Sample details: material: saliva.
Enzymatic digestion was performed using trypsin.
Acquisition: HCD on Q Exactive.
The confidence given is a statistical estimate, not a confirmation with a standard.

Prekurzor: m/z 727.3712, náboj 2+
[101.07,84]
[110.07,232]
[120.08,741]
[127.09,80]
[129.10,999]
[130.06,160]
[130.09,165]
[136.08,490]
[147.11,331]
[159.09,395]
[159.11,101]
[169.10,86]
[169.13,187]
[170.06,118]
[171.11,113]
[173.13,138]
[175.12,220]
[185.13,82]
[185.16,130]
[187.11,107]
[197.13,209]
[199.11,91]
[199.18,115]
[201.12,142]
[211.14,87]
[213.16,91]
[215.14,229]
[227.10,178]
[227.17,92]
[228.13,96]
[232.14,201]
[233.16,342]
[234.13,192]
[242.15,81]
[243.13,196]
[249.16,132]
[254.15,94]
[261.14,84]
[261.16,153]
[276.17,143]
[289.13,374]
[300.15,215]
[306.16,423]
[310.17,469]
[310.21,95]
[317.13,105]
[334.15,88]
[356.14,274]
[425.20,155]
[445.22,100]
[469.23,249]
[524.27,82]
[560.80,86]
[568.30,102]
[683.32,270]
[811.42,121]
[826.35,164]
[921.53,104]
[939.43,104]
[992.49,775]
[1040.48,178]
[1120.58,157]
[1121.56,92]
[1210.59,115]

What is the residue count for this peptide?
11 residues long.

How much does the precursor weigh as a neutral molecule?
The neutral mass is 1452.728 Da, from (m/z − 1.00728) × 2.

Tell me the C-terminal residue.
It is lysine (K).

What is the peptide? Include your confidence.
WFKPEELVDYK
Est. probability: 99%
Not ruled out: nothing close

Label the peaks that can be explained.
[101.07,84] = ?
[110.07,232] = ?
[120.08,741] = Imm-F
[127.09,80] = ?
[129.10,999] = y1-H2O
[130.06,160] = ?
[130.09,165] = y1-NH3
[136.08,490] = Imm-Y
[147.11,331] = y1
[159.09,395] = Imm-W
[159.11,101] = ?
[169.10,86] = ?
[169.13,187] = ?
[170.06,118] = ?
[171.11,113] = ?
[173.13,138] = ?
[175.12,220] = ?
[185.13,82] = ?
[185.16,130] = ?
[187.11,107] = ?
[197.13,209] = ?
[199.11,91] = ?
[199.18,115] = ?
[201.12,142] = ?
[211.14,87] = ?
[213.16,91] = ?
[215.14,229] = ?
[227.10,178] = ?
[227.17,92] = ?
[228.13,96] = ?
[232.14,201] = ?
[233.16,342] = ?
[234.13,192] = ?
[242.15,81] = ?
[243.13,196] = ?
[249.16,132] = ?
[254.15,94] = ?
[261.14,84] = ?
[261.16,153] = ?
[276.17,143] = ?
[289.13,374] = ?
[300.15,215] = ?
[306.16,423] = a2
[310.17,469] = y2
[310.21,95] = ?
[317.13,105] = ?
[334.15,88] = b2
[356.14,274] = int(PEE)
[425.20,155] = y3
[445.22,100] = b3-NH3
[469.23,249] = int(PEEL)
[524.27,82] = y4
[560.80,86] = y9++
[568.30,102] = int(PEELV)
[683.32,270] = int(PEELVD)
[811.42,121] = ?
[826.35,164] = ?
[921.53,104] = ?
[939.43,104] = ?
[992.49,775] = y8
[1040.48,178] = ?
[1120.58,157] = y9
[1121.56,92] = ?
[1210.59,115] = ?

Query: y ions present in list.
y1, y2, y3, y4, y8 and y9.

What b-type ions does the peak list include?
b2.

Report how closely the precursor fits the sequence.
The m/z should be 727.3717 in theory, so the error is -0.7 ppm.

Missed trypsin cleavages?
None.